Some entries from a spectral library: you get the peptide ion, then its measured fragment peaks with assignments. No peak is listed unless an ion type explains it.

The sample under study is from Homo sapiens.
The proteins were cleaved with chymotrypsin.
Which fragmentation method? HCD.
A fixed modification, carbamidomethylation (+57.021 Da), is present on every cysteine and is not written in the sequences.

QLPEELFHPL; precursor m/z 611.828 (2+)
199.108 8 internal PE-CO
214.155 86 a2
224.140 20 b2-H2O
225.124 6 b2-NH3
227.103 15 internal PE
229.155 49 y2
242.150 25 b2
348.204 7 y3-H2O
356.146 16 internal PEE
366.214 18 y3
398.220 7 internal LFH
469.231 8 internal LPEE
491.257 72 y8^2
513.283 7 y4
602.823 14 precursor-H2O^2
616.299 12 internal PEELF
626.367 10 y5
753.358 77 internal PEELFH
755.410 21 y6
839.431 7 b7-H2O
884.453 17 y7
976.491 9 b8-H2O
981.505 100 y8
Confidence in the match: 99%

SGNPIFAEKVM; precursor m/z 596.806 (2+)
120.081 25 imm. F
145.061 24 b2
150.059 33 y1
183.150 55 internal PI-CO
211.145 32 internal PI
249.127 18 y2
259.104 41 b3
339.131 19 b4-NH3
348.156 17 internal FAE
356.157 22 b4
358.214 13 internal PIF
377.223 28 y3
428.252 21 internal AEKV
452.215 28 b5-NH3
467.758 63 y8^2
469.242 13 b5
476.252 24 internal FAEK
506.266 19 y4
558.294 26 internal PIFAE
577.303 33 y5
686.388 35 internal PIFAEK
724.371 100 y6
816.390 13 b8
837.456 19 y7
934.508 67 y8
1043.553 14 b10
Confidence in the match: 99%

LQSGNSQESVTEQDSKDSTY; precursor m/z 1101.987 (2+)
225.124 17 b2-NH3
242.151 55 b2
283.130 9 y2
329.183 15 b3
483.222 12 b5-NH3
500.249 10 b5
570.254 8 b6-NH3
587.281 11 b6
613.285 22 y5
700.318 45 y6
715.340 9 b7
815.345 41 y7
827.358 13 b8-NH3
844.385 14 b8
925.393 10 y8-H2O
926.380 20 y8-NH3
943.404 33 y8
1012.472 14 b10-H2O
1030.484 13 b10
1054.437 10 y9-H2O
1072.447 35 y9
1092.984 9 precursor-H2O^2
1093.482 19 precursor-NH3^2
1155.485 10 y10-H2O
1173.495 100 y10
1272.563 23 y11
1359.596 51 y12
1488.639 28 y13
1616.697 9 y14
1703.730 16 y15
1961.829 19 y18
Confidence in the match: 99%